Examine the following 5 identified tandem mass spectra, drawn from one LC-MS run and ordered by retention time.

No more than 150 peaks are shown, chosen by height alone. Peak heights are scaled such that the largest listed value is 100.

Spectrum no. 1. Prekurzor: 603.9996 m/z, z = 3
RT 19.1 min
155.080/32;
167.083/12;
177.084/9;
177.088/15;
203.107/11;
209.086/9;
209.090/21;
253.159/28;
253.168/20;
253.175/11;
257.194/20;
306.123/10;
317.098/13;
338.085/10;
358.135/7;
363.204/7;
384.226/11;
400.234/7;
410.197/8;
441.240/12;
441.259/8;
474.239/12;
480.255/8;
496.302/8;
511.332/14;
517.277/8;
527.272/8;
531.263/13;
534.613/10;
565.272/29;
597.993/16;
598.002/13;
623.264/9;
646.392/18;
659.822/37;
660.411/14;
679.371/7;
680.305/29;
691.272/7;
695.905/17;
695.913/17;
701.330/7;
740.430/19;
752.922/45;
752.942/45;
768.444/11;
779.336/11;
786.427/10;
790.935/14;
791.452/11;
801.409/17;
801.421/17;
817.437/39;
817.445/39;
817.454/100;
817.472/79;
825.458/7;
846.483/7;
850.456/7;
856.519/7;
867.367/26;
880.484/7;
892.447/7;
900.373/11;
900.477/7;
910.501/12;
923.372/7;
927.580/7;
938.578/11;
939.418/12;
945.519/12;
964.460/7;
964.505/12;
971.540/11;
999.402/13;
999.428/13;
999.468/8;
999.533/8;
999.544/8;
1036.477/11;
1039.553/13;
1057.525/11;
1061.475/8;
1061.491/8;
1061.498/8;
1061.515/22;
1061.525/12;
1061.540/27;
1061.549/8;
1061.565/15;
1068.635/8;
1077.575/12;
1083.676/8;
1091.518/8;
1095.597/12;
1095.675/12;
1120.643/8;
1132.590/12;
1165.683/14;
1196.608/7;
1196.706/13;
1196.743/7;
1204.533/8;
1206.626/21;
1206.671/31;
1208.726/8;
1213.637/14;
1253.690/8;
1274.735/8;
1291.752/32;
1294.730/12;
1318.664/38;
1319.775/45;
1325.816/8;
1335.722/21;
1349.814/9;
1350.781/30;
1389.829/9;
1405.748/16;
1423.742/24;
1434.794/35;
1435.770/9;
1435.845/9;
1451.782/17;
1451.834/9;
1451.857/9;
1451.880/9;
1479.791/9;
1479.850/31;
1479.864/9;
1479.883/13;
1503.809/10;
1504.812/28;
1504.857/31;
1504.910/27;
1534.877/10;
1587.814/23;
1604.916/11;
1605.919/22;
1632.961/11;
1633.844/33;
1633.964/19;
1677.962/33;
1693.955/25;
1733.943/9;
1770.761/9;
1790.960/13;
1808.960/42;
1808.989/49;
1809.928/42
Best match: GPPGTGKTLIARAVANETG
Assignment confidence: 90%
Ions assigned:
| m/z | ion |
|---|---|
| 155.080 | b2 |
| 177.088 | y2 |
| 410.197 | b5 |
| 597.993 | prec-H2O+++ |
| 695.913 | b15++ |
| 752.942 | b16++ |
| 791.452 | b9-H2O |
| 817.454 | b17++ |
| 1319.775 | b14 |
| 1504.857 | b16 |

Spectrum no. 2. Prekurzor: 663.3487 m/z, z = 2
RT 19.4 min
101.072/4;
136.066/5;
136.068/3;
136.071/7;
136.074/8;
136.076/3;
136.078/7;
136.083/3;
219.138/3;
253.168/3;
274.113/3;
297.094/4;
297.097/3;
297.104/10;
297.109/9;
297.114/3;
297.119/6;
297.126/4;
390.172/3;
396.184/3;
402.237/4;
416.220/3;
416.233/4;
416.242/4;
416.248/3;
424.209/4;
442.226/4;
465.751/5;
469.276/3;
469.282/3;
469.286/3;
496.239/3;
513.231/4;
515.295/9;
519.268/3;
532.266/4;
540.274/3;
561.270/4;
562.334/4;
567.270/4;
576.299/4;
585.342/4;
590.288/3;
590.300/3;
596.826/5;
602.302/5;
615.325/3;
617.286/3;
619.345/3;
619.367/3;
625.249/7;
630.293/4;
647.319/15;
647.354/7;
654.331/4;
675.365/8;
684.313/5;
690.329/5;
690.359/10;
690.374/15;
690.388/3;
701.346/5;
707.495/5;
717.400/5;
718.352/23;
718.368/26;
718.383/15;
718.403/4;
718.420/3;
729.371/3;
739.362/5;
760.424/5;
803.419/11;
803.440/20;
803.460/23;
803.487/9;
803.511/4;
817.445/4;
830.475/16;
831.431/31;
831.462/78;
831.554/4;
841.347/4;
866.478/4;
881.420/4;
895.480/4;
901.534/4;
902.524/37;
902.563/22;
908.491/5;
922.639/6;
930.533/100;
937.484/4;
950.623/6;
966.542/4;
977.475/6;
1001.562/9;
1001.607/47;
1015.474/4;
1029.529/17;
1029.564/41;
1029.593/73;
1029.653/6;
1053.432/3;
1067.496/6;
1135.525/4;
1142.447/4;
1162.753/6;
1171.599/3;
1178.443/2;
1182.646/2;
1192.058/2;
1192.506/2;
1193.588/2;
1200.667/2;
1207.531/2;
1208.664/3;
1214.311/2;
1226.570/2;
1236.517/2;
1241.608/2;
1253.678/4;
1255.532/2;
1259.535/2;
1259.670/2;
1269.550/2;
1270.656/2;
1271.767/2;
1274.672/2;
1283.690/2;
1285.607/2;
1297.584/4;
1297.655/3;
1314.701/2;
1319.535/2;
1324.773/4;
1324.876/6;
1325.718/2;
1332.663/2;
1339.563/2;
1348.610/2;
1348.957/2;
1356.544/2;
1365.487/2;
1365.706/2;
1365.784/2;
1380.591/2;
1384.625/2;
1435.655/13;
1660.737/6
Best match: YRGAQAAIVVYD
Assignment confidence: 99%
Ions assigned:
| m/z | ion |
|---|---|
| 101.072 | imm(Q) |
| 136.074 | imm(Y) |
| 297.109 | y2 |
| 396.184 | y3 |
| 416.233 | b8++ |
| 515.295 | b10++ |
| 576.299 | b5 |
| 596.826 | b11++ |
| 630.293 | b6-NH3 |
| 647.319 | b6 |
| 654.331 | prec-H2O++ |
| 690.374 | a7 |
| 701.346 | b7-NH3 |
| 718.368 | b7 |
| 803.460 | a8 |
| 831.462 | b8 |
| 902.524 | a9 |
| 930.533 | b9 |
| 1029.593 | b10 |

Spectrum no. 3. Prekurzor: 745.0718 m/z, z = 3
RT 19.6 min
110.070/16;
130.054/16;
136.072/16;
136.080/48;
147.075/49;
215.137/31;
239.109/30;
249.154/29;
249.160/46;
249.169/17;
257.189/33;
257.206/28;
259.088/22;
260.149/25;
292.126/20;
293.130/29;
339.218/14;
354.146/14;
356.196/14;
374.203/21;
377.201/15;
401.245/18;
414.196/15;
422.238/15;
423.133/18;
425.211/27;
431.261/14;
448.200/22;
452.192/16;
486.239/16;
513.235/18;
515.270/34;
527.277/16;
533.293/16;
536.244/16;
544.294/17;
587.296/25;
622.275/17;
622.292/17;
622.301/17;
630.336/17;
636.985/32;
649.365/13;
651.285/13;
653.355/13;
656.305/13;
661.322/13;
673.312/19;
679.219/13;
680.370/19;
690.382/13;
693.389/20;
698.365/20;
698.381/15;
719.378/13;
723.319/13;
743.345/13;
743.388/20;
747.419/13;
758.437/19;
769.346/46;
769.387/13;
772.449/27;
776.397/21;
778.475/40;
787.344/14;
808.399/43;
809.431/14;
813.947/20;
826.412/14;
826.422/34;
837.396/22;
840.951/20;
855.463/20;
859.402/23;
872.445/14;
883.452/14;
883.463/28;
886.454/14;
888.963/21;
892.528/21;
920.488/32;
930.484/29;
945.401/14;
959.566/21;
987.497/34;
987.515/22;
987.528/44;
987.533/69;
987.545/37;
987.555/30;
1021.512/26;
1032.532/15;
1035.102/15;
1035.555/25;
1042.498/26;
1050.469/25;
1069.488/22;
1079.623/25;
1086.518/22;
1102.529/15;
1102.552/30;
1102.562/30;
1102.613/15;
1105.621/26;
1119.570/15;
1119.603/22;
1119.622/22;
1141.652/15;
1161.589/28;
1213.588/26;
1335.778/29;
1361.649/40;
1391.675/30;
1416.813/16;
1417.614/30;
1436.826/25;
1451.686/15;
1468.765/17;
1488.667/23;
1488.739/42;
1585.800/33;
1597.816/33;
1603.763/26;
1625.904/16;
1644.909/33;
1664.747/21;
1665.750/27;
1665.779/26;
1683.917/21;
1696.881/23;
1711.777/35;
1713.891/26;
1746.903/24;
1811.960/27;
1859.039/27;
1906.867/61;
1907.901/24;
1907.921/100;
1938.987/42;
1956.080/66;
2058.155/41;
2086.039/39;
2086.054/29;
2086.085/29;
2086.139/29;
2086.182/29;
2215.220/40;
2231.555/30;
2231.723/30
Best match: LYQQQGRLDKLTVTSQNLQ
Assignment confidence: 90%
Ions assigned:
| m/z | ion |
|---|---|
| 147.075 | y1 |
| 249.160 | a2 |
| 374.203 | y3 |
| 515.270 | b4-H2O |
| 661.322 | b5 |
| 673.312 | y6-NH3 |
| 680.370 | y12++ |
| 758.437 | y13++ |
| 813.947 | b14-H2O++ |
| 872.445 | y8-H2O |
| 930.484 | b16++ |
| 987.528 | b17++ |
| 987.533 | b8 |
| 1035.555 | b18-NH3++ |
| 1102.562 | b9 |
| 1644.909 | b14 |
| 1683.917 | y15-NH3 |
| 1713.891 | b15-H2O |
| 1811.960 | y16-NH3 |

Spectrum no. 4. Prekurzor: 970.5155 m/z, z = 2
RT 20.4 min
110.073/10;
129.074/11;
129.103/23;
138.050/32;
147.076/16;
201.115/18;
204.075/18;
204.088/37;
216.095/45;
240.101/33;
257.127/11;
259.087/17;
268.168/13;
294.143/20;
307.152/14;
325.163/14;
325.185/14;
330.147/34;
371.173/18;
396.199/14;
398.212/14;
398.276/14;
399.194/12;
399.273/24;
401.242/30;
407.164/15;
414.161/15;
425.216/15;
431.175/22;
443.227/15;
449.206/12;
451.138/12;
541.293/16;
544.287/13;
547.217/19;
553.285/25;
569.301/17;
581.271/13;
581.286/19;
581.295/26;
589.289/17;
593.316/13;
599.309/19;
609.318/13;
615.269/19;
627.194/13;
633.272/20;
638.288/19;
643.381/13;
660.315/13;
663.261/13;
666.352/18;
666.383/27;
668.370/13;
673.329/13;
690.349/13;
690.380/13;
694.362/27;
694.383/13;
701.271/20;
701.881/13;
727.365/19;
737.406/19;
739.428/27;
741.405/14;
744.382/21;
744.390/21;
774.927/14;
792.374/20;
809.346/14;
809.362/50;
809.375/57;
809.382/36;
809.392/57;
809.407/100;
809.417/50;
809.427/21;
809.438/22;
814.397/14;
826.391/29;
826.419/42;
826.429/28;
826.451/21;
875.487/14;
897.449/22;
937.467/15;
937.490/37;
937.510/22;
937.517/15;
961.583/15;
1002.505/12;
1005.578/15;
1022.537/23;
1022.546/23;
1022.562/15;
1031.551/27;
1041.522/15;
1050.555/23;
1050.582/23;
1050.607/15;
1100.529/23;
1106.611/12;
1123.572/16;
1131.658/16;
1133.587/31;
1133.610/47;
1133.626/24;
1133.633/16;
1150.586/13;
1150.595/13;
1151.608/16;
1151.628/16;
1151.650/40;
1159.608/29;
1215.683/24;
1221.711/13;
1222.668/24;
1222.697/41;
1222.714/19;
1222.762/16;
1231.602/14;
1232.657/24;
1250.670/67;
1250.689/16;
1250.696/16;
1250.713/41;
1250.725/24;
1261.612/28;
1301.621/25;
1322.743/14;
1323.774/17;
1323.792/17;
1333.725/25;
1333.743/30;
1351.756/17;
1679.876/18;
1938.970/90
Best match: [Gln->pyro-Glu]-QQQGRLDKLTVTSQNLQ
Assignment confidence: 99%
Ions assigned:
| m/z | ion |
|---|---|
| 147.076 | y1 |
| 240.101 | b2 |
| 407.164 | b4-H2O |
| 553.285 | a5 |
| 581.286 | b5 |
| 589.289 | y5 |
| 673.329 | y6-NH3 |
| 690.349 | y6 |
| 694.362 | b6 |
| 774.927 | b14-H2O++ |
| 792.374 | b7-NH3 |
| 809.392 | b7 |
| 937.490 | b8 |
| 1050.582 | b9 |
| 1131.658 | y10 |
| 1133.610 | b10-H2O |
| 1151.608 | b10 |
| 1222.697 | a11 |
| 1232.657 | b11-H2O |
| 1250.689 | b11 |
| 1333.725 | b12-H2O |
| 1351.756 | b12 |

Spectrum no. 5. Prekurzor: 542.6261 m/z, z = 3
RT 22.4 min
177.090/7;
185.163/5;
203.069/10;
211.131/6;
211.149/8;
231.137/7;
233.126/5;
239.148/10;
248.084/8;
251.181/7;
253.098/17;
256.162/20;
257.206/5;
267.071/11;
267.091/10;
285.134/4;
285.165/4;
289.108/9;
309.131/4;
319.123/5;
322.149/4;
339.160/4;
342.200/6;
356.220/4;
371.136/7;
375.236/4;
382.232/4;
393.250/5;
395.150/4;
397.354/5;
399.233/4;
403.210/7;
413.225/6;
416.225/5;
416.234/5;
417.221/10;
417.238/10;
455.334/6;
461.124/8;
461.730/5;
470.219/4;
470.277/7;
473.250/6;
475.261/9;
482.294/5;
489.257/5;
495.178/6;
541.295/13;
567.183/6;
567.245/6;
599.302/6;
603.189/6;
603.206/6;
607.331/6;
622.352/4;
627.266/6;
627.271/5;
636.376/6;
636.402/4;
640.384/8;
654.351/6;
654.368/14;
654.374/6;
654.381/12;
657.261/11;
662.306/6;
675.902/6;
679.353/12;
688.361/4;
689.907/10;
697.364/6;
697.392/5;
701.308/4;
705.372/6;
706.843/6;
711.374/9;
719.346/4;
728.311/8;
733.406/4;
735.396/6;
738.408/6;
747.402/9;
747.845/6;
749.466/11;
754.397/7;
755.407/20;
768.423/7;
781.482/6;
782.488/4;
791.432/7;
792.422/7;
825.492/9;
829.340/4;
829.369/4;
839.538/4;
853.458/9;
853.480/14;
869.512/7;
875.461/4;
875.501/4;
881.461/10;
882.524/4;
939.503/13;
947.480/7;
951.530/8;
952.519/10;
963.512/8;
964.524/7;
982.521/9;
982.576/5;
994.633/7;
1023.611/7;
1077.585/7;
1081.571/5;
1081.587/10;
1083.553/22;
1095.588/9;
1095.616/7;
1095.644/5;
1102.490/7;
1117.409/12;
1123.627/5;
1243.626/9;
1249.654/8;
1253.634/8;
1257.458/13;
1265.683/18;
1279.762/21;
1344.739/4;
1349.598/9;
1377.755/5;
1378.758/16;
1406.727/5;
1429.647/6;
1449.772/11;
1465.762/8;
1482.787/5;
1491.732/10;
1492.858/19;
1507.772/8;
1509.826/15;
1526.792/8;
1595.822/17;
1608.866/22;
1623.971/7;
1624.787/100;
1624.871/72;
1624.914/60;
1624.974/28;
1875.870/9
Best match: VGVFQHGKVEIIAND
Assignment confidence: 90%
Ions assigned:
| m/z | ion |
|---|---|
| 248.084 | y2 |
| 256.162 | b3 |
| 319.123 | y3 |
| 654.374 | b12++ |
| 689.907 | b13++ |
| 735.396 | y13++ |
| 738.408 | b14-NH3++ |
| 755.407 | y7-H2O |
| 853.458 | b8 |
| 952.519 | b9 |
| 1077.585 | y10-H2O |
| 1081.587 | b10 |
| 1095.588 | y10 |
| 1378.758 | b13 |
| 1526.792 | y14 |

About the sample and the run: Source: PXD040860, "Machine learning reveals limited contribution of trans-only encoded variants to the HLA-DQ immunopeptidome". In terms of species, the sample is from Homo sapiens. Conditions of this sample: run type: fraction series; strain: IHW09043; material: HLA-homozygous B lymphoblastoid cells; medium: RPMI with 15% fetal bovine serum and sodium pyruvate; extract: HLA-DQ-bound peptides (SPVL3 antibody affinity eluate); fraction: RP-HPLC fraction 20. A protease was not used on the sample before the peptides were measured. Which instrument? TripleTOF 5600.